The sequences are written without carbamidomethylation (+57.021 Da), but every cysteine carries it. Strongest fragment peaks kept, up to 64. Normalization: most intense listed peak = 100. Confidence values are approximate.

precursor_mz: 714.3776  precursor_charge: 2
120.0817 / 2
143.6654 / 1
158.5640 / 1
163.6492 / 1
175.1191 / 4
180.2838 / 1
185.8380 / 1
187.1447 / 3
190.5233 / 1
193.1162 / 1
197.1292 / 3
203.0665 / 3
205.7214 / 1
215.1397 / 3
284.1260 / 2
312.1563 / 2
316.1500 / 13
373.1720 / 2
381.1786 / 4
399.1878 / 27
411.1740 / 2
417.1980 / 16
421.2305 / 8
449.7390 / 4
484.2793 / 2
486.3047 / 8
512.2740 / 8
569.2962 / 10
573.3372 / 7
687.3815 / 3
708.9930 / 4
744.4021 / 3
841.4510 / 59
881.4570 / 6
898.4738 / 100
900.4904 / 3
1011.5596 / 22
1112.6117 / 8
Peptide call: SDLTLGPGNSPITR
Certainty: 99%
Elemental formula: C60H102N18O22; Calculated mass: 1426.7416 Da; Backbone bonds with an ion: 10 of 13; Source protein: AMMECR1-like protein (AMMECR1L, Q6DCA0); Taxon: Homo sapiens; Residues the ladder does not order: S1-D2, P11-T13
Peak identities:
- 175.1191: y1
- 486.3047: y4
- 573.3372: y5
- 687.3815: y6
- 744.4021: y7
- 841.4510: y8
- 421.2305: y8++
- 898.4738: y9
- 449.7390: y9++
- 1011.5596: y10
- 1112.6117: y11
- 203.0665: b2
- 316.1500: b3
- 417.1980: b4
- 881.4570: y9-NH3
- 399.1878: b4-H2O
- 512.2740: b5-H2O
- 569.2962: b6-H2O
- 187.1447: int LT-CO
- 197.1292: int LT-H2O
- 215.1397: int LT

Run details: Sample: Homo sapiens. Acquired with HCD fragmentation.